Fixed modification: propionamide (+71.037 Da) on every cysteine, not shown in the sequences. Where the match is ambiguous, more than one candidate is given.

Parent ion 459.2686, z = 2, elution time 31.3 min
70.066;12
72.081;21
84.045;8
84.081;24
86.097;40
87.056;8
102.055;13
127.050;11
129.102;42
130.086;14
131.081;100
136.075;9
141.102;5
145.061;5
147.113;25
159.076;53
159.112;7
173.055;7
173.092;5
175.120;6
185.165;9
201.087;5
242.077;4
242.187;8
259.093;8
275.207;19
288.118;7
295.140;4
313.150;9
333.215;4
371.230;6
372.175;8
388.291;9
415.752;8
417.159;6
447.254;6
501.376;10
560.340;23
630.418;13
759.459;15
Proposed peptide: SAEELLKK
Estimated probability: 99%
Modified residues: none | Chemical formula: C40H72N10O14 | Theoretical neutral mass: 916.5229 Da | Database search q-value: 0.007 | Precursor neutral mass: 916.523 Da
Annotated peaks:
* 84.045 = imm. E-H2O
* 84.081 = imm. K-NH3
* 86.097 = imm. L/I
* 102.055 = imm. E
* 129.102 = y1-H2O
* 130.086 = y1-NH3
* 131.081 = a2
* 147.113 = y1
* 159.076 = b2
* 173.092 = int(AE-CO)
* 201.087 = int(AE)
* 242.187 = int(LK)
* 259.093 = int(EE)
* 275.207 = y2
* 288.118 = b3
* 371.230 = y6-H2O 2+
* 372.175 = int(EEL)
* 388.291 = y3
* 415.752 = y7 2+
* 417.159 = b4
* 501.376 = y4
* 630.418 = y5
* 759.459 = y6

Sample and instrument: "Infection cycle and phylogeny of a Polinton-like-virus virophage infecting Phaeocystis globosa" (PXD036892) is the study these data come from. Sample details: method: Q Exactive HF. Enzyme used for proteolysis: trypsin. MS2 fragmentation method: HCD.